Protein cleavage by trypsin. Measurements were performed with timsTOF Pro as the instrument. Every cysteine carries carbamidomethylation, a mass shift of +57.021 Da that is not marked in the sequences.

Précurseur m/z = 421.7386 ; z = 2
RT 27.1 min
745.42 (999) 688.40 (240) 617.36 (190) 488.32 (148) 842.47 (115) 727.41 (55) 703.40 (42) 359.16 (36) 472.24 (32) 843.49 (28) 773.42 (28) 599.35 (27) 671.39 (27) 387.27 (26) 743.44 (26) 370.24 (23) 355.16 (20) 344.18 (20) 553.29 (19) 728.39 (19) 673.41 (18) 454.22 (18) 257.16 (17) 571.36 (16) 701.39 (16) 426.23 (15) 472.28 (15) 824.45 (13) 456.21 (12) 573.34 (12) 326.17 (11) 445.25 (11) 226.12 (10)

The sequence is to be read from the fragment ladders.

Given a precursor m/z of 421.7386 and a charge of 2+, the neutral mass equals 841.463 Da.

y series | from C-terminus | start H2O + H+ (19.018):
y(n) 387.27: +368.25 = an unresolved gap
y(n) 488.32: +101.05 = T
y(n) 617.36: +129.04 = E
y(n) 688.40: +71.04 = A
y(n) 745.42: +57.02 = G
Subtracting the last y ion from MH+: 97.05 = P

b ladder (N-terminus first), start = proton (1.007):
b(n) 226.12: +225.11 = a gap that may be P + Q (this step gives no order)
b(n) 355.16: +129.04 = E
b(n) 456.21: +101.05 = T
Final b -> MH+ less water: 368.25 = an unresolved gap

Reading, N- to C-terminus: PGAET[368.25 Da] (unresolved stretches are given as masses).

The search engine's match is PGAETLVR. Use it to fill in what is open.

Gap 368.25 -> LVR (368.254)
The peptide's calculated mass is 841.466 Da.

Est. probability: 99%
Assignments:
226.12: b3
257.16: y2-NH3
326.17: internal-ETL-H2O
344.18: internal-ETL
355.16: b4
359.16: internal-GAET
370.24: y3-NH3
387.27: y3
456.21: b5
488.32: y4
599.35: y5-H2O
617.36: y5
688.40: y6
727.41: y7-H2O
745.42: y7
842.47: precursor